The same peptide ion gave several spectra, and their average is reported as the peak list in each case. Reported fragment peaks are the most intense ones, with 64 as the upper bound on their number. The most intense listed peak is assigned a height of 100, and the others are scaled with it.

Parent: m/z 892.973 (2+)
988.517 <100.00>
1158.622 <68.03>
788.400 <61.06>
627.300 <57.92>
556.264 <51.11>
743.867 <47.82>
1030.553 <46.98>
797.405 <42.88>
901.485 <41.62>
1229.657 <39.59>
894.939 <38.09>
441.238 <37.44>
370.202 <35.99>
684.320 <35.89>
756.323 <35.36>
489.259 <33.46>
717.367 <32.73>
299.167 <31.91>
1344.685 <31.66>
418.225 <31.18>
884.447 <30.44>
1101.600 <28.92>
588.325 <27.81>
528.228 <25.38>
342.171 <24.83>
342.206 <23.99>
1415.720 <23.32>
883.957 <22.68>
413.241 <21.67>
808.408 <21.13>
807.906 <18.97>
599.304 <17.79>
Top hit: VAGAAADAGLSLAEVAAEAK, probability 99%
Order not fixed by the main ion series: V1-A2, G3-A4, A17-K20
Peak annotations: 299.167 is b4; 342.206 is a5; 370.202 is b5; 413.241 is a6; 418.225 is y4; 441.238 is b6; 489.259 is y5; 556.264 is b7; 588.325 is y6; 599.304 is a8; 627.300 is b8; 684.320 is b9; 717.367 is y7; 788.400 is y8; 797.405 is b10; 807.906 is y18++; 808.408 is y18++ iso1; 883.957 is parent-H2O++; 884.447 is parent-H2O++ iso1; 901.485 is y9; 988.517 is y10; 1101.600 is y11; 1158.622 is y12; 1229.657 is y13; 1344.685 is y14; 1415.720 is y15

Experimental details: Derived from Zea mays. Note that fragmentation was by CID.